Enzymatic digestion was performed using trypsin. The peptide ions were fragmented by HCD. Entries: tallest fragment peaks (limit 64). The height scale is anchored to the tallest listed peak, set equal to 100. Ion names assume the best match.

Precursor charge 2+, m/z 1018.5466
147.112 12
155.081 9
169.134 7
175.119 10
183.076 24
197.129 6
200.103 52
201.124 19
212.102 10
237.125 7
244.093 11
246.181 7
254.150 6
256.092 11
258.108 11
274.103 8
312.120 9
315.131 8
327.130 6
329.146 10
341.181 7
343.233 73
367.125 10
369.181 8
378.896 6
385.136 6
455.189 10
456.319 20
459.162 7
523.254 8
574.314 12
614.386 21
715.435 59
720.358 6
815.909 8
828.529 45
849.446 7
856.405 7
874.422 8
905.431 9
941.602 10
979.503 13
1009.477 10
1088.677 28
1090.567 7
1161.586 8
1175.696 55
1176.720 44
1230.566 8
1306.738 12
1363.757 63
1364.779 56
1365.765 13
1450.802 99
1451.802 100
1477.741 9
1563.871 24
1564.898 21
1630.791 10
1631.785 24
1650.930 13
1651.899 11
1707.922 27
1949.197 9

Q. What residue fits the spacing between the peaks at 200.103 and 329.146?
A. The interval measures 129.043 and matches glutamate (E), residue mass 129.043.

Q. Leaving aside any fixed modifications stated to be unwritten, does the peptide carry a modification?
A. None to report.

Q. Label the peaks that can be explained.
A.
m/z 147.112: y1 +K
m/z 246.181: y2 +V
m/z 343.233: y3 +P
m/z 456.319: y4 +L
m/z 614.386: y6 +GT
m/z 715.435: y7 +T
m/z 828.529: y8 +I
m/z 941.602: y9 +L
m/z 1088.677: y10 +F
m/z 1175.696: y11 +S
m/z 1306.738: y12 +M
m/z 1363.757: y13 +G
m/z 1450.802: y14 +S
m/z 1563.871: y15 +L
m/z 1650.930: y16 +S
m/z 1707.922: y17 +G
m/z 200.103: b2 +AQ
m/z 329.146: b3 +E
m/z 183.076: b2-NH3
m/z 312.120: b3-NH3
m/z 455.189: b5-H2O
m/z 169.134: PV-CO internal
m/z 197.129: PV internal
m/z 201.124: SL internal
m/z 256.092: EGS-H2O internal
m/z 258.108: QE internal
m/z 274.103: EGS internal
m/z 315.131: QEG internal
m/z 1451.802: y14 M+1

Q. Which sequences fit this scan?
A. AQEGSLSGMSFLITGTLPVK
Confidence: 90%